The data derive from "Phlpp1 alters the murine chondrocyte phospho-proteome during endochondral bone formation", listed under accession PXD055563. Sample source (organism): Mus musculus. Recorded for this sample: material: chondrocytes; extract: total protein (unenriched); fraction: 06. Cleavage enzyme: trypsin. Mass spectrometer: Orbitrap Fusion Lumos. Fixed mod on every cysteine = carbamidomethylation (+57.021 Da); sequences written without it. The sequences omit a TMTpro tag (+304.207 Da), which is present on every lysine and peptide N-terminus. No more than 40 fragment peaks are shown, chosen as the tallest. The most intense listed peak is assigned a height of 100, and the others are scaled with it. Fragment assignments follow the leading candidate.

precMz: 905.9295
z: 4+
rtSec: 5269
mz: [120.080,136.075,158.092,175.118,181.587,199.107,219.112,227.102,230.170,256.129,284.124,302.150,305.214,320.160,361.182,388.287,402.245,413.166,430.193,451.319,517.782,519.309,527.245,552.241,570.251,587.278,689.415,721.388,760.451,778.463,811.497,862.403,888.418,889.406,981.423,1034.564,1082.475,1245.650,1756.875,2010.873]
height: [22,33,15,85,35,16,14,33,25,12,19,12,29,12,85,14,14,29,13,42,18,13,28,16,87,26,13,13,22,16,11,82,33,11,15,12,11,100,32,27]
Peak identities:
120.080	imm. F
136.075	imm. Y
158.092	y1-NH3
175.118	y1
305.214	tag ion
402.245	y3
517.782	b7^2
721.388	b11^2
981.423	y8
1082.475	y9
1245.650	b9
1756.875	b14
ID: RVSGSNEPNPVEEGFTEEYLTGEDYDVQR
Confidence: probable, 90%
Mods: only the fixed ones | Share of listed intensity explained: 34% | Backbone bonds with an ion: 8 of 28 | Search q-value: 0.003 | Order taken from the database: R1-E7, P8-N9, P10-V11, E12-G14, F15-L20, G22-D26, V27-Q28